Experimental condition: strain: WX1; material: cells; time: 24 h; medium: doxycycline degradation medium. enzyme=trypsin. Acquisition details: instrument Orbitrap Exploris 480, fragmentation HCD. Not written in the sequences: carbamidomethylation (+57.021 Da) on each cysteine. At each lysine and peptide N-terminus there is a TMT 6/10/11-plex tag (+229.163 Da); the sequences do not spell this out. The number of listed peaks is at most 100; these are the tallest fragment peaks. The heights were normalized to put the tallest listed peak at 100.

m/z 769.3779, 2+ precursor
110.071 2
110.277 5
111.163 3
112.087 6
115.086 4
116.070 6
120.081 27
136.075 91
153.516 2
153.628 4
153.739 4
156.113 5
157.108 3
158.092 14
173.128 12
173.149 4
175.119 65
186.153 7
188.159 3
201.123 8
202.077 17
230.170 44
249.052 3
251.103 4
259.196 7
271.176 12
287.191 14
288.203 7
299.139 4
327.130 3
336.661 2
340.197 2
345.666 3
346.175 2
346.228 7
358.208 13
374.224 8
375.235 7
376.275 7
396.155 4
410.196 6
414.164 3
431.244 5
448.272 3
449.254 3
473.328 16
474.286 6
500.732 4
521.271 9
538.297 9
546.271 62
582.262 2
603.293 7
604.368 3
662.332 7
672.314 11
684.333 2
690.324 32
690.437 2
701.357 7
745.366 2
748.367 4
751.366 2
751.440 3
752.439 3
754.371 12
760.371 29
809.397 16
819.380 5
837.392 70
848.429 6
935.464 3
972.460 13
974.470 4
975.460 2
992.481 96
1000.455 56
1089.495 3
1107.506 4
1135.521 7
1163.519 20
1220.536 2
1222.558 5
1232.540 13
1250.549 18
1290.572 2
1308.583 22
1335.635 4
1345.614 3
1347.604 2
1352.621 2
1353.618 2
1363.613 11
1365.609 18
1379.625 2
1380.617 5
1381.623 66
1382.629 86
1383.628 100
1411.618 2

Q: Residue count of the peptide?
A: Peptide length = 12 residues.

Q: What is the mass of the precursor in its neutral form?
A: First m/z − 1.00728, then × 2: 1536.741 Da.

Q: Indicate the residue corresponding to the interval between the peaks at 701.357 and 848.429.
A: That is a gap of 147.072, so it matches phenylalanine (F) (residue mass 147.068).

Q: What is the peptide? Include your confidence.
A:
1. GSGDGSFYYSLR, 0.99

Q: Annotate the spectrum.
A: 992.48 y8, 136.08 imm(Y), 837.39 b7, 175.12 y1, 546.27 b4, 1000.46 b8, 230.17 cleaved tag, 690.32 b6, 760.37 prec-H2O(2+), 120.08 imm(F), 1163.52 b9, 1250.55 b10, 809.40 a7, 287.19 b1, 158.09 y1-NH3, 1232.54 b10-H2O, 972.46 a8, 358.21 y3-NH3, 271.18 y2-NH3, 173.13 internal-SL-CO, 672.31 b6-H2O, 538.30 y4, 521.27 y4-NH3, 374.22 b2, 201.12 internal-SL, 375.24 y3, 346.23 a2, 288.20 y2, 1135.52 a9, 259.20 a1, 603.29 b5, 701.36 y5, 662.33 a6, 112.09 imm(R-NH3), 848.43 y6, 819.38 b7-H2O, 431.24 b3, 1222.56 a10, 396.16 internal-YYS-H2O, 251.10 internal-YS, 1107.51 y9, 974.47 y8-H2O, 299.14 internal-YY-CO, 414.16 internal-YYS, 935.46 y7, 157.11 y1-H2O, 1345.61 b11-H2O, 1089.50 y9-H2O, 327.13 internal-YY, 975.46 y8-NH3, 684.33 y5-NH3